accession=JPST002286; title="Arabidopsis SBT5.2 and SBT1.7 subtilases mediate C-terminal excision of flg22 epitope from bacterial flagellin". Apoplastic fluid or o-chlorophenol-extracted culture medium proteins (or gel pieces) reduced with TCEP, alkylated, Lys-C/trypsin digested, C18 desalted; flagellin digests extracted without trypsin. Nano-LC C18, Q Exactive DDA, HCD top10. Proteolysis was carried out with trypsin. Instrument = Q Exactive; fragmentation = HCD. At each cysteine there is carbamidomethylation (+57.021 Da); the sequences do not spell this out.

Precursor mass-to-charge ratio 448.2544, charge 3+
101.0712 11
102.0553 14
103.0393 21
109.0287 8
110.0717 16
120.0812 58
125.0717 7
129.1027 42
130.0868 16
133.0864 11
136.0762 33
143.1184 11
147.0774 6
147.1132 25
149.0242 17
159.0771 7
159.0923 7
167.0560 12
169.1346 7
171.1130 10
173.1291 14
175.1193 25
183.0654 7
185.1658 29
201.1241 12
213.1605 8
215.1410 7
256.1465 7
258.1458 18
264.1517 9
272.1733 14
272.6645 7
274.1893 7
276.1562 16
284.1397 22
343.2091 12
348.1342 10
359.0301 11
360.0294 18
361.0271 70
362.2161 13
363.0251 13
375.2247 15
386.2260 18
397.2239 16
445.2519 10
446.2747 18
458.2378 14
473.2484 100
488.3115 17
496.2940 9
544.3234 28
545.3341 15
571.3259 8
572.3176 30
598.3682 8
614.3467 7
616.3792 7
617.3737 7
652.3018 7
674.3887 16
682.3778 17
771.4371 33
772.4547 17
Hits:
1) SRTQVPWLVEK (confidence 99%)
Modifications: none | Precursor mass error: +0.7 ppm | Bond coverage: 7 of 10 | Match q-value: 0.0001
Peak identities:
Q immonium: 101.0712
E immonium: 102.0553
y(1)-H2O+: 129.1027
y(1)-NH3+: 130.0868
y(1)+: 147.1132
W immonium: 159.0923
y(2)-H2O+: 258.1458
y(2)+: 276.1562
y(3)+: 375.2247
y(6)++: 386.2260
int. PWL: 397.2239
a(4)+: 445.2519
b(4)+: 473.2484
y(4)+: 488.3115
int. VPWL: 496.2940
a(5)+: 544.3234
b(5)+: 572.3176
y(5)+: 674.3887
y(6)+: 771.4371